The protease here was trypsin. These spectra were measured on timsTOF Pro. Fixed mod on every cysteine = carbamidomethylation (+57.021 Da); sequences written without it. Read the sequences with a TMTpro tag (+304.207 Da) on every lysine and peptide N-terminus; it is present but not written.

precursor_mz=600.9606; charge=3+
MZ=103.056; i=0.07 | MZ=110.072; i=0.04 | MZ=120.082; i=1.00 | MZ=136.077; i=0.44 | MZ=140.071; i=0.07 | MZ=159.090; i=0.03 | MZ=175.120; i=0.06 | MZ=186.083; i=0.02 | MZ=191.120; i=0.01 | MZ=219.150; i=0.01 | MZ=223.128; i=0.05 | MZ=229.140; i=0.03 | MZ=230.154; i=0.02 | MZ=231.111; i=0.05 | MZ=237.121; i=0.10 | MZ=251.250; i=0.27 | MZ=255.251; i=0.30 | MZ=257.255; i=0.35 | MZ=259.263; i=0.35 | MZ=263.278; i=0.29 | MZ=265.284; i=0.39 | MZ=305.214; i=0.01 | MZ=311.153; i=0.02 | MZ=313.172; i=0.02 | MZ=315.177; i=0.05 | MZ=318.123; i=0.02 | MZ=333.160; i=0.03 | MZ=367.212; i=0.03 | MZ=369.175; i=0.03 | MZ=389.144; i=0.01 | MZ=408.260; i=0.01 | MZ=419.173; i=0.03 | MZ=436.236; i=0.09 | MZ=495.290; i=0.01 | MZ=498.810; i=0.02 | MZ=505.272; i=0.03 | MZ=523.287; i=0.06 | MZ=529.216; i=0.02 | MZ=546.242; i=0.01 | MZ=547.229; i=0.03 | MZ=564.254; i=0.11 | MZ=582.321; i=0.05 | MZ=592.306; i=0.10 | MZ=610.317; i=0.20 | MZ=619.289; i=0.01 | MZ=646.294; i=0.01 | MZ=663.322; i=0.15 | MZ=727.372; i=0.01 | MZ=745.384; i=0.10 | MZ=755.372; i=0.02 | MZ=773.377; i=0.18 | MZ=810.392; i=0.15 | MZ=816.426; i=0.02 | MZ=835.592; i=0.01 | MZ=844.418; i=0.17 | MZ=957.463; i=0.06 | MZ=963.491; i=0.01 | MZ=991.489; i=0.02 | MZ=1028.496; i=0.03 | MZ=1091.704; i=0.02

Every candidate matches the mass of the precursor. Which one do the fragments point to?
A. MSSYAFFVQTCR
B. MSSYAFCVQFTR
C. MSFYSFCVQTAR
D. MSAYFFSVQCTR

Result: A, MSSYAFFVQTCR. Matched b and y ion counts: 11 for A, 9 for B, 2 for C and 4 for D.

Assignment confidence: 0.99
Assigned peaks:
immonium F: 120.08
immonium Y: 136.08
y1: 175.12
tag ion: 305.21
y2-NH3: 318.12
a1: 408.26
y3-NH3: 419.17
a2: 495.29
b2-H2O: 505.27
b2: 523.29
y4-H2O: 546.24
y4-NH3: 547.23
y4: 564.25
a3: 582.32
b3-H2O: 592.31
b3: 610.32
y5-NH3: 646.29
y5: 663.32
a4: 745.38
b4-H2O: 755.37
b4: 773.38
y6: 810.39
a5: 816.43
b5: 844.42
y7: 957.46
a6: 963.49
b6: 991.49
y8: 1028.50